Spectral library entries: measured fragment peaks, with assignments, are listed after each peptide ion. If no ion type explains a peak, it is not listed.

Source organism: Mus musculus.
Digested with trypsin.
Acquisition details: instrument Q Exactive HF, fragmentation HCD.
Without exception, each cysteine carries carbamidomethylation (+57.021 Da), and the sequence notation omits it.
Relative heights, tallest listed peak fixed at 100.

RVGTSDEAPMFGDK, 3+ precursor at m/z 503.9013
120.080 34 b2-NH3^2
129.102 83 y1-H2O
130.086 30 y1-NH3
147.112 39 y1
244.129 12 y2-H2O
262.138 14 y2
313.194 4 b3
319.159 34 y3
347.663 28 y6^2
414.244 12 b4
433.189 4 int(PMFG)
466.228 58 y4
483.265 9 b5-H2O
501.274 13 b5
548.215 11 int(PMFGD)
597.267 29 y5
616.302 100 b6
676.308 4 y6-H2O
694.318 84 y6
717.351 31 a7
745.344 94 b7
765.355 9 y7
788.384 15 a8
816.379 18 b8
Est. probability: 0.99

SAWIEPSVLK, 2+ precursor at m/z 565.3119
129.102 22 y1-H2O
130.086 9 y1-NH3
131.081 17 a2
147.112 14 y1
159.076 9 b2
159.091 100 imm(W)
167.081 3 int(PS-H2O)
185.091 2 int(PS)
227.101 2 int(EP)
258.122 2 int(AW)
260.195 8 y2
266.149 9 int(PSV-H2O)
272.175 19 y5^2
284.160 10 int(PSV)
300.169 3 int(WI)
345.155 10 b3
397.243 3 int(PSVL)
446.295 2 y4
477.768 6 y8-NH3^2
543.349 36 y5
654.383 13 y6-H2O
672.389 16 y6
785.473 17 y7
971.551 6 y8
Est. probability: 0.99